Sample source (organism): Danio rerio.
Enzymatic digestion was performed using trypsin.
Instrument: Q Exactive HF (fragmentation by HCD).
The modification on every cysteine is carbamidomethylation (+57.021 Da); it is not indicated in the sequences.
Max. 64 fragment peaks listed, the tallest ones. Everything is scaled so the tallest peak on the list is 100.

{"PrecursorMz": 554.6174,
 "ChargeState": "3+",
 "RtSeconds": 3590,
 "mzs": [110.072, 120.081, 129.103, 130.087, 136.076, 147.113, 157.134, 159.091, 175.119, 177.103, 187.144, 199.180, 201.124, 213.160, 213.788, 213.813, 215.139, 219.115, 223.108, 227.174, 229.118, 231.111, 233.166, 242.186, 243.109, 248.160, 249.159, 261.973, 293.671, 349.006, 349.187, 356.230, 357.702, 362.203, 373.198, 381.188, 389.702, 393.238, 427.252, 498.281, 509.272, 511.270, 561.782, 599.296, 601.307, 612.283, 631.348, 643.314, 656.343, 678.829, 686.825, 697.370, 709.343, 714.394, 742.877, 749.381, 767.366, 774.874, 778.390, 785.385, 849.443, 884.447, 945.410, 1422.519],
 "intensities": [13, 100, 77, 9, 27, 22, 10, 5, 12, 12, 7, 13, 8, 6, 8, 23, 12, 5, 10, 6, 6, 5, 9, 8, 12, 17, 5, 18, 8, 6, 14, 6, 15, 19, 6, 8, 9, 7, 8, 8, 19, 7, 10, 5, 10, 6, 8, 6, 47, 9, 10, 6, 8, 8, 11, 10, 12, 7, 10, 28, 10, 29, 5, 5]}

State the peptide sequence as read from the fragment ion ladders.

Precursor m/z 554.6174, charge 3+, neutral mass 1660.830 Da.

With water plus a proton (19.018) as the starting point, the y ladder from the C-terminus reads:
y1 147.113: +128.095 = K
y2 248.160: +101.047 = T
y3 362.203: +114.043 = N
y4 509.272: +147.069 = F
y5 656.343: +147.071 = F
y6 785.385: +129.042 = E
y7 884.447: +99.062 = V
Delta mass, final y ion to intact peptide (MH+): 777.39 = residues left unassigned

b ions read from the N-terminal end; the starting point is a proton (1.007):
b2 242.186: +241.179 = a gap, perhaps K + L/I
b3 356.230: +114.044 = N
b5 631.348: +275.118 = a gap, perhaps F + Q, or K + M(+15.99)
b6 778.390: +147.042 = M(+15.99)

Reading, N- to C-terminus: (241.179 Da)N(275.118 Da)M(ox)VEFFNTK (unresolved stretches are given as masses).

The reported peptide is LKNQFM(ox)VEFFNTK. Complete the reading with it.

241.179 Da is LK, whose residues add up to 241.179.
275.118 Da is QF, whose residues add up to 275.127.
Whole peptide: calculated 1660.828 Da, measured 1660.830.

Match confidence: very strong
Labelled peaks: 120.081 is immonium F | 129.103 is y1-H2O | 656.343 is y5 | 884.447 is y7 | 785.385 is y6 | 147.113 is y1 | 509.272 is y4 | 362.203 is y3 | 248.160 is y2 | 767.366 is y6-H2O | 243.109 is int. NQ | 742.877 is y12-CH4SO^2 | 778.390 is b6 | 130.087 is y1-NH3 | 389.702 is b6^2 | 631.348 is b5 | 242.186 is b2 | 381.188 is b6-NH3^2 | 201.124 is int. VE-CO | 714.394 is b6-CH4SO | 774.874 is y12^2 | 229.118 is int. VE | 356.230 is b3